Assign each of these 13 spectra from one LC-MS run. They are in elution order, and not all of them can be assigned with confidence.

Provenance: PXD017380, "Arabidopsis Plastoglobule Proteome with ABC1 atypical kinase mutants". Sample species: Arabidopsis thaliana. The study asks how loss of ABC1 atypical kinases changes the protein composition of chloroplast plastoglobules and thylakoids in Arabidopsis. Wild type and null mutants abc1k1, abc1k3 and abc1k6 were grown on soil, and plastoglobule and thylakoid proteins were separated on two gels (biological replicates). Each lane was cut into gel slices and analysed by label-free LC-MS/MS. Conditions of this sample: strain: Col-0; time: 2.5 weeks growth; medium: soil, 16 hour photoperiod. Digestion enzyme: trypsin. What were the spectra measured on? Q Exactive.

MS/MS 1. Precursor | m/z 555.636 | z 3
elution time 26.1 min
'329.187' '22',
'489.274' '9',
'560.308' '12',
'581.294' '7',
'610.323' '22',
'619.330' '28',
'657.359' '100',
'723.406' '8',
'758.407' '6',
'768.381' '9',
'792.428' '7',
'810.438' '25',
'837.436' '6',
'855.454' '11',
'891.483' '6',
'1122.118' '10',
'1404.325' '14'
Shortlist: {"ADLKPPTSPTPASTGPK": "90%"}
Measured neutral mass: 1663.886 Da
Cleavage: one end was not made by the enzyme
Interpreted peaks: 489.27 y5, 560.31 y6, 657.36 y7, 329.19 y7 2+, 758.41 y8, 855.45 y9, 619.33 y13 2+, 723.41 b7, 810.44 b8, 837.44 y9-H2O, 610.32 y13-H2O 2+, 792.43 b8-H2O, 581.29 int(PPTSPT)

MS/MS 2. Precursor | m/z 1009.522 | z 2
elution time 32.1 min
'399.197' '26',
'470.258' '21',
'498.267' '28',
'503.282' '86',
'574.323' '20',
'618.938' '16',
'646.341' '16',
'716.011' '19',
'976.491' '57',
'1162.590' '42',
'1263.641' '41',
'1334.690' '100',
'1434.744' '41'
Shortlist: {"SVPETAVATSVTETAAPATSK": "90%"}
Measured neutral mass: 2017.029 Da
Cleavage: one end was not made by the enzyme
Interpreted peaks: 503.28 y5, 574.32 y6, 976.49 y10, 1162.59 y12, 1263.64 y13, 1334.69 y14

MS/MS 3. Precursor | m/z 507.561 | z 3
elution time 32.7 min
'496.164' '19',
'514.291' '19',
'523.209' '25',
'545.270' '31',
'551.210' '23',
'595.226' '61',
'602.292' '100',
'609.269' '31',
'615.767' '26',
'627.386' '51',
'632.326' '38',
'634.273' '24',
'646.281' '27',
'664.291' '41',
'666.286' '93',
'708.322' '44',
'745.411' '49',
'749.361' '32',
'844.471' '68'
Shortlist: {"SPTGEVIFGGETM(ox)R + an aluminium ion in place of three protons (+23.958 Da) (site open)": "40%", "another sequence or form": "60%"}
Measured neutral mass: 1519.661 Da
Interpreted peaks: 609.27 y5, 666.29 y6, 496.16 b5, 595.23 b6, 708.32 b7, 545.27 y5-CH4SO, 602.29 y6-CH4SO, 749.36 y7-CH4SO

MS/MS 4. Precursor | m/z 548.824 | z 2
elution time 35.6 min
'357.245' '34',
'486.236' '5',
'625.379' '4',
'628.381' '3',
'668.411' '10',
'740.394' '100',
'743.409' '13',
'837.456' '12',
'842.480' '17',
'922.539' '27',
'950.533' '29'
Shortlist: {"(fo)-ILVDRDPIK": "85%", "another sequence or form": "15%"}
Measured neutral mass: 1095.633 Da
Interpreted peaks: 357.25 y3, 628.38 y5, 743.41 y6, 842.48 y7, 625.38 b5, 740.39 b6, 837.46 b7, 950.53 b8, 922.54 a8, 486.24 int(VDRD)

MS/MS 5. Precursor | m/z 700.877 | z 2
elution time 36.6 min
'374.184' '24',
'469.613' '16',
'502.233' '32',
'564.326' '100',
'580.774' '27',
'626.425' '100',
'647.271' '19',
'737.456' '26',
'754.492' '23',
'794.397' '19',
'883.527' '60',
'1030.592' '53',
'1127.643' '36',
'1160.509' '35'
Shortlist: {"TGDPFEQPVIIGK": "90%"}
Measured neutral mass: 1399.739 Da
Interpreted peaks: 626.43 y6, 754.49 y7, 883.53 y8, 1030.59 y9, 1127.64 y10, 564.33 y10 2+, 647.27 b6, 737.46 y7-NH3, 502.23 int(PFEQ)

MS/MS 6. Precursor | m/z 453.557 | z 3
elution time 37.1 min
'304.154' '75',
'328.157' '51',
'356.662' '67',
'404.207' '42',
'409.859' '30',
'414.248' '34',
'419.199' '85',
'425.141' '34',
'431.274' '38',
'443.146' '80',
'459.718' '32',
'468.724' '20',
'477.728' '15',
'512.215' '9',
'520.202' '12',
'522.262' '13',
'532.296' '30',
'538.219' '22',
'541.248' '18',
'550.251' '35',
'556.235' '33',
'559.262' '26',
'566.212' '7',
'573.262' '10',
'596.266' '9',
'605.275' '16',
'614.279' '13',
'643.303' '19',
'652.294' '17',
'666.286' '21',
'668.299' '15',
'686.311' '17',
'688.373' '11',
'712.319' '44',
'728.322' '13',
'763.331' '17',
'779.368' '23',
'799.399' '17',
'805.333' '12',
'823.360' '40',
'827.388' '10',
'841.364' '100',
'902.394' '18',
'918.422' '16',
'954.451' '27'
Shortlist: {"LQYLEGVIDER, carrying an aluminium ion in place of three protons (+23.958 Da) at an undetermined site": "90%"}
Measured neutral mass: 1357.649 Da
Interpreted peaks: 443.15 y3, 556.24 y4, 328.16 y5 2+, 712.32 y6, 356.66 y6 2+, 841.36 y7, 954.45 y8, 477.73 y8 2+, 559.26 y9 2+, 425.14 y3-H2O, 538.22 y4-H2O, 823.36 y7-H2O, 468.72 y8-H2O 2+, 550.25 y9-H2O 2+, 614.28 y10-H2O 2+

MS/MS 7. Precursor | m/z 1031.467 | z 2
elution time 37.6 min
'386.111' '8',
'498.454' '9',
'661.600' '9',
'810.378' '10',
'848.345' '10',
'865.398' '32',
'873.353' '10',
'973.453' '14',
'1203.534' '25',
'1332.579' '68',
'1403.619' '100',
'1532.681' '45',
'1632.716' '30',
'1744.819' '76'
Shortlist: {"AFNPTQAEETYSM(diox)VTANR": "35%", "another sequence or form": "65%"}
Measured neutral mass: 2060.919 Da
Interpreted peaks: 810.38 y7, 973.45 y8, 1203.53 y10, 1332.58 y11, 1403.62 y12, 1632.72 y14, 865.40 y15 2+

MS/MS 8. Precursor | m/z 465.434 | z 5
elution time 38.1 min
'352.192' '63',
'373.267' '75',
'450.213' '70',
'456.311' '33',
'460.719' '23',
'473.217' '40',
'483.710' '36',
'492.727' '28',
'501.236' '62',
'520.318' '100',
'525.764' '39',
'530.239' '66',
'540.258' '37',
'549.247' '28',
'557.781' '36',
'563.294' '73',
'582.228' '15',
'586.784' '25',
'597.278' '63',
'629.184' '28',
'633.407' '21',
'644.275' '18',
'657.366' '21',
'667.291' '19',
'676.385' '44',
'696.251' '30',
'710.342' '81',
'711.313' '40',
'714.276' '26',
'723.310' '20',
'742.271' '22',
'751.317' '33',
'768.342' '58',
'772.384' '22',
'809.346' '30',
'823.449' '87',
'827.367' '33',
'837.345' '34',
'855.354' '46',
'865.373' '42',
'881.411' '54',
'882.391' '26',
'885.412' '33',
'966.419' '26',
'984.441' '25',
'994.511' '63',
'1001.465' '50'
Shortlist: {"IITHPNFNGNTLDNDIM(ox)LIK with an aluminium ion in place of three protons (+23.958 Da); the site is not settled": "40%", "another sequence or form": "60%"}
Measured neutral mass: 2322.134 Da
Interpreted peaks: 520.32 y4, 633.41 y5, 772.38 y6, 1001.47 y8, 501.24 y8 2+, 557.78 y9 2+, 881.41 y15 2+, 676.39 b6, 823.45 b7, 994.51 b9, 984.44 y8-NH3, 492.73 y8-NH3 2+, 450.21 int(THPN), 473.22 int(PNFN), 530.24 int(PNFNG)

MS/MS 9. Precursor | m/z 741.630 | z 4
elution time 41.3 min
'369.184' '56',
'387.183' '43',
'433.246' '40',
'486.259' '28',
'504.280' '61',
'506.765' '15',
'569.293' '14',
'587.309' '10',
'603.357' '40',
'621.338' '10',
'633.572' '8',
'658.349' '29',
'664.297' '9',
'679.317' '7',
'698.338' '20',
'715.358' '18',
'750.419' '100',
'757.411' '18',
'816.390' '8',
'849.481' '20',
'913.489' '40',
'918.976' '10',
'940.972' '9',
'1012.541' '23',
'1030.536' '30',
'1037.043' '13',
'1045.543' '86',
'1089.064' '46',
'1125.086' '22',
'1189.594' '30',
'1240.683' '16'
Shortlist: {"(ac)-ASSVVTEASPTNLNSKEEDLVFVAGATGK": "35%", "another sequence or form": "65%"}
Measured neutral mass: 2962.491 Da
Interpreted peaks: 433.25 y5, 504.28 y6, 603.36 y7, 750.42 y8, 849.48 y9, 1045.54 y20 2+, 1089.06 y21 2+, 387.18 b4, 486.26 b5, 587.31 b6, 1189.59 y12-NH3, 1037.04 y20-NH3 2+, 369.18 b4-H2O, 569.29 b6-H2O, 698.34 b7-H2O

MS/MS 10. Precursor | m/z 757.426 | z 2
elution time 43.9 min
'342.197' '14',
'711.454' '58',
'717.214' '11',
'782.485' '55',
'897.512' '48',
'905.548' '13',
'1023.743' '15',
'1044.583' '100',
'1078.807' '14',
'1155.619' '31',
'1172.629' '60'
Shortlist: {"DILQFDAPVLINR": "90%"}
Measured neutral mass: 1512.837 Da
Cleavage: one end was not made by the enzyme
Interpreted peaks: 711.45 y6, 782.49 y7, 897.51 y8, 1044.58 y9, 1172.63 y10, 342.20 b3, 1155.62 y10-NH3

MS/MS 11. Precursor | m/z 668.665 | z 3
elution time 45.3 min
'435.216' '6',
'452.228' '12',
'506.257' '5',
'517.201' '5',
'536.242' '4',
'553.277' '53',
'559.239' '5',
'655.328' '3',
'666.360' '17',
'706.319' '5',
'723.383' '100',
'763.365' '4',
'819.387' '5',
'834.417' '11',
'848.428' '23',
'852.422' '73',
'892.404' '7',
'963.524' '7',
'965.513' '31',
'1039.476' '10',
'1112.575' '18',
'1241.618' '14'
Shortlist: {"GYITAQEEFLEGITW(kyn)SR": "85%", "another sequence or form": "15%"}
Measured neutral mass: 2002.973 Da
Interpreted peaks: 452.23 y3, 553.28 y4, 666.36 y5, 723.38 y6, 852.42 y7, 965.51 y8, 1112.58 y9, 1241.62 y10, 506.26 b5, 763.37 b7, 892.40 b8, 1039.48 b9, 536.24 y4-NH3, 834.42 y7-H2O

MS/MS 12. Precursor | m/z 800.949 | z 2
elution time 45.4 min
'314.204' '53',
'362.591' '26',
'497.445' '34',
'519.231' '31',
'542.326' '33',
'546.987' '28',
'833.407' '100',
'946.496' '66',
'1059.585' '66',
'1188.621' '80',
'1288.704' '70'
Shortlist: {"SLLVELIS(fo)AKTDQR": "15%", "SLLVELISAK(fo)TDQR": "10%", "SLLVELISAKT(fo)DQR": "10%", "another sequence or form": "65%"}
The site of the modification is ambiguous.
Measured neutral mass: 1599.883 Da
Interpreted peaks for the leading candidate: 833.41 y7, 946.50 y8, 1059.59 y9, 1188.62 y10, 314.20 b3, 542.33 b5

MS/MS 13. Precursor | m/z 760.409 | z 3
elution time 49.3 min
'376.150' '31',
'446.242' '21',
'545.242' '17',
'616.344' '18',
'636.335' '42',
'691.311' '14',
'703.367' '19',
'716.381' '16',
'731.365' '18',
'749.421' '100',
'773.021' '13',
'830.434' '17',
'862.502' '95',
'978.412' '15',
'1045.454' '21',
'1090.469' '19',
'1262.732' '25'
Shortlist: {"LTIPDYPFANDGLILW(kyn)DAIK": "35%", "another sequence or form": "65%"}
Measured neutral mass: 2278.205 Da
Interpreted peaks: 636.34 y5, 749.42 y6, 862.50 y7, 703.37 b6, 376.15 int(PDY), 691.31 int(PDYPFA)